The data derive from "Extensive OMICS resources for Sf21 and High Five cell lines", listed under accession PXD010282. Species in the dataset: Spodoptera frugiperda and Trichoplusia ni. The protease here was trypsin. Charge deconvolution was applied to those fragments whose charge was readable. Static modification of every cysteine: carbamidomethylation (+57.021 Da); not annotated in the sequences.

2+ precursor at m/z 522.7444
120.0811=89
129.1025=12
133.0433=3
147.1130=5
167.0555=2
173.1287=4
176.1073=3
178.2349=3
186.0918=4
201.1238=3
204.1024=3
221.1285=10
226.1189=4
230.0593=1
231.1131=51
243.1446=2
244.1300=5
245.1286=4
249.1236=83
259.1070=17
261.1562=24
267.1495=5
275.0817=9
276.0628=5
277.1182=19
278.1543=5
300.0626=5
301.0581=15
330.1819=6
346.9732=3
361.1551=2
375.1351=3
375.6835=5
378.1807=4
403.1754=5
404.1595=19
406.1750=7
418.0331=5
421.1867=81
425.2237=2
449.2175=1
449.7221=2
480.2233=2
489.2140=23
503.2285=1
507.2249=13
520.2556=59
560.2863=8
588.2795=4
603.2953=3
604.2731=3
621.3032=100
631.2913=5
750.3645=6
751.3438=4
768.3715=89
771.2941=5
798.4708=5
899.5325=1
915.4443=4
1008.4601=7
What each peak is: [(147.1130, "y1 +K"), (261.1562, "y2 +N"), (421.1867, "y3 +C"), (520.2556, "y4 +V"), (621.3032, "y5 +T"), (768.3715, "y6 +F"), (915.4443, "y7 +F"), (277.1182, "b2 +EF"), (129.1025, "y1-H2O"), (243.1446, "y2-H2O"), (244.1300, "y2-NH3"), (403.1754, "y3-H2O"), (404.1595, "y3-NH3"), (503.2285, "y4-NH3"), (603.2953, "y5-H2O"), (604.2731, "y5-NH3"), (750.3645, "y6-H2O"), (751.3438, "y6-NH3"), (375.6835, "y6-H2O++"), (449.2175, "y7-H2O++"), (259.1070, "b2-H2O"), (406.1750, "b3-H2O"), (507.2249, "b4-H2O"), (249.1236, "a2"), (173.1287, "internal-TV-CO"), (201.1238, "internal-TV"), (275.0817, "internal-CN"), (361.1551, "internal-TVC"), (120.0811, "imm(F)"), (133.0433, "imm(C(cam))")]
Call: EFFTVCNK
Est. probability: 0.99
Not ruled out: nothing close
Mods: only the fixed ones; Formula: C47H69N11O14S; Explained intensity: 77%; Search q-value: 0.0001; Order not fixed by the main ion series: none